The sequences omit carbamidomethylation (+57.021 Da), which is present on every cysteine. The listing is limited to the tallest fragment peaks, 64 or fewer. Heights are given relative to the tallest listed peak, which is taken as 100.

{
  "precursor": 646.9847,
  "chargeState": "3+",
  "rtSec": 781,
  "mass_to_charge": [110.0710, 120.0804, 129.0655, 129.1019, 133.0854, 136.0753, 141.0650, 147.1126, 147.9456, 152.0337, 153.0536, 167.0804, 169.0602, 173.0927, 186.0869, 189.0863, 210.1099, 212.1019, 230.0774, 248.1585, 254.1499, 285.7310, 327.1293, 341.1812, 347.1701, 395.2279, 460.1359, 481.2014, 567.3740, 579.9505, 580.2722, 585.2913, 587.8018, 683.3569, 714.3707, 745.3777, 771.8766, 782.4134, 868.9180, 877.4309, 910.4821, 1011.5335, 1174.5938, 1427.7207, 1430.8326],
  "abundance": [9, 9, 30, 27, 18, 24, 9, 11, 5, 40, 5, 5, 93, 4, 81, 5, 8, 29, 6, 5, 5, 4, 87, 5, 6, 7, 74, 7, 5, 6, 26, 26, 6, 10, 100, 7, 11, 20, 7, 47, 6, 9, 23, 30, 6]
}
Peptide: GQPNDPGVYTQVCKFTK - very high, 99%
Modified residues: only the fixed ones
Precursor mass error: +0.9 ppm
Cleavages seen: 11 of 16
From protein: Kallikrein-7 (KLK7, P49862)
Species: Homo sapiens
Neutral mass: 1937.932 Da
Order not fixed by the main ion series: G1-Q2, P3-N4, P6-V8, C13-K14
Marked peaks: 714.3707 y12++, 169.0602 b2-NH3, 327.1293 int PND, 186.0869 b2, 877.4309 y15++, 1427.7207 y12, 212.1019 int PN, 129.1019 y1-H2O, 580.2722 int PNDPGV, 585.2913 y15+++, 136.0753 immonium Y, 1174.5938 y9, 782.4134 y6, 771.8766 y13++, 147.1126 y1, 683.3569 y5, 1011.5335 y8, 120.0804 immonium F, 481.2014 int PNDPG, 395.2279 y3, 868.9180 y15-NH3++, 910.4821 y7, 587.8018 y9++, 230.0774 int ND, 248.1585 y2, 254.1499 int PGV

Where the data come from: Organism of origin: Homo sapiens. Development of a multiplex selected reaction monitoring assay for 15 human tissue kallikreins using synthetic heavy-labeled peptides. Performance was tested on several mass spectrometers and on seminal plasma, sweat and cervico-vaginal fluid. Ions fragmented via HCD.